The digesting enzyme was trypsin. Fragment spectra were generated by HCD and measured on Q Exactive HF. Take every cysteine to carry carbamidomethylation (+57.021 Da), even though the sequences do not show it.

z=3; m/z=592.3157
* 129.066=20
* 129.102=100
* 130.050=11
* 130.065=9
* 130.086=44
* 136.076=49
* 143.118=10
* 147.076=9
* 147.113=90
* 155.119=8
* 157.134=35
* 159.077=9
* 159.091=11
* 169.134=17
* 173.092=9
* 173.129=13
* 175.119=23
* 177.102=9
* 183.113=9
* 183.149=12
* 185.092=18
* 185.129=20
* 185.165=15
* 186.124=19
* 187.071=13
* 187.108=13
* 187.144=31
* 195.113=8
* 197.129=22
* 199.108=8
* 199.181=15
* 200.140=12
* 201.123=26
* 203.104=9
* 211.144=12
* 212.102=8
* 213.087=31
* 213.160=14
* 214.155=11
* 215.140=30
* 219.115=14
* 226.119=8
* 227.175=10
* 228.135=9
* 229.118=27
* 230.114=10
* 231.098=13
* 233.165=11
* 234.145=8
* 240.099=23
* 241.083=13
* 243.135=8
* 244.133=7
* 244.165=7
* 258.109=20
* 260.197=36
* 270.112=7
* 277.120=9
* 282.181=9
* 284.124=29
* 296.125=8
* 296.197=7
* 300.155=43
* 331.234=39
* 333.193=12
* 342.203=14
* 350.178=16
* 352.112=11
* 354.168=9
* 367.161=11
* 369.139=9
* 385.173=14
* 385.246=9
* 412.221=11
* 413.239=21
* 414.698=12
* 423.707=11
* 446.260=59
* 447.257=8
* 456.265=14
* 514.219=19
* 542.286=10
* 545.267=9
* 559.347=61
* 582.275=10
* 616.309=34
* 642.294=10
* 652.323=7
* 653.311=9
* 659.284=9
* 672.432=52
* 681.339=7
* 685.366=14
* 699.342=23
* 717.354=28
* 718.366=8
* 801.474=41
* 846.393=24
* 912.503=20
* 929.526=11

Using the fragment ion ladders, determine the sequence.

With a charge of 3+, the precursor at m/z 592.3157 amounts to 1773.925 Da as a neutral molecule.

Series: y; read from: C-terminus; start: water plus a proton (19.018):
y1 147.113: +128.095 = K
y2 260.197: +113.084 = L/I
y3 331.234: +71.037 = A
y4 446.260: +115.026 = D
y5 559.347: +113.087 = L/I
y6 672.432: +113.085 = L/I
y7 801.474: +129.042 = E
y8 929.526: +128.052 = Q
Subtract the last y ion from the whole peptide (MH+): 845.41 = a gap that this step does not resolve

Reading from the N-terminal end, the b series starts at a proton (1.007):
b? 333.193: +332.186 = a gap that this step does not resolve
b? 545.267: +212.074 = a gap, perhaps D + P
b? 616.309: +71.042 = A
b? 717.354: +101.045 = T
b? 846.393: +129.039 = E

Combined: [332.186][212.074]ATEQELLDALK. These steps give only the mass of each gap. Each L may be isoleucine.

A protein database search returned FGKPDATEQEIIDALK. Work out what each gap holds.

FGK accounts for the 332.186 gap (calc. 332.185).
PD accounts for the 212.074 gap (calc. 212.080).
Its calculated mass is 1773.915 Da, and the precursor gives 1773.925.

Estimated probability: 0.99
What each peak is: y(1)-H2O (129.102), y(1)-NH3 (130.086), y(1) (147.113), a(2) (177.102), y(2) (260.197), internal PDA (284.124), internal IDA (300.155), y(3) (331.234), b(3) (333.193), internal IID (342.203), b(7)-H2O++ (350.178), internal PDAT (385.173), internal KPDA (412.221), internal IIDA (413.239), b(8)-H2O++ (414.698), b(8)++ (423.707), y(4) (446.260), y(8)-H2O++ (456.265), internal PDATE (514.219), b(5) (545.267), y(5) (559.347), b(6) (616.309), y(6) (672.432), b(7)-H2O (699.342), b(7) (717.354), y(7) (801.474), b(8) (846.393), y(8)-NH3 (912.503), y(8) (929.526)